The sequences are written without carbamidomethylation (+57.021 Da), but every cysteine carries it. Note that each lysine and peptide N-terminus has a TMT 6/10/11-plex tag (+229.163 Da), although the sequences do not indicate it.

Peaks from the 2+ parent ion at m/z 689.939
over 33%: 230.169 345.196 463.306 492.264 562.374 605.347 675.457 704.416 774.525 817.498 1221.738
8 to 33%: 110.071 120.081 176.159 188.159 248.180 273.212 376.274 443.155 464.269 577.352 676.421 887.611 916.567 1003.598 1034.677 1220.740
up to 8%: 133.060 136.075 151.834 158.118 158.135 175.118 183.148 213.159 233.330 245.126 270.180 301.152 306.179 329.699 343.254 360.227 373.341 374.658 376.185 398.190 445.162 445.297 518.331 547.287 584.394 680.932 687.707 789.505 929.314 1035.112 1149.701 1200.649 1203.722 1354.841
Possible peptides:
1. DFLVLVSK | almost certain, 99%
Modified residues: only the fixed ones | Monoisotopic mass: 1377.8637 Da | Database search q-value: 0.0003 | Source protein: Adenylyl cyclase-associated protein (NEMVEDRAFT_v1g161560, A7RQH5) | Taxon: Nematostella vectensis | Observed mass: 1377.863 Da | Residues the ladder does not order: none
Peak labels: 376.27: y1, 463.31: y2, 562.37: y3, 675.46: y4, 774.53: y5, 887.61: y6, 1034.68: y7, 345.20: b1, 492.26: b2, 605.35: b3, 704.42: b4, 817.50: b5, 916.57: b6, 1003.60: b7, 445.30: y2-H2O, 464.27: a2, 577.35: a3, 676.42: a4, 789.51: a5, 680.93: p-H2O²⁺, 213.16: internal LV, 360.23: internal FLV, 120.08: F immonium, 230.17: intact tag

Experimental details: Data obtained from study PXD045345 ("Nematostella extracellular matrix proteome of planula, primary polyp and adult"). Taxonomy: Nematostella vectensis. Experimental condition: material: decellularized mesoglea (extracellular matrix). The peptides result from digestion with trypsin. Data acquired on Q Exactive.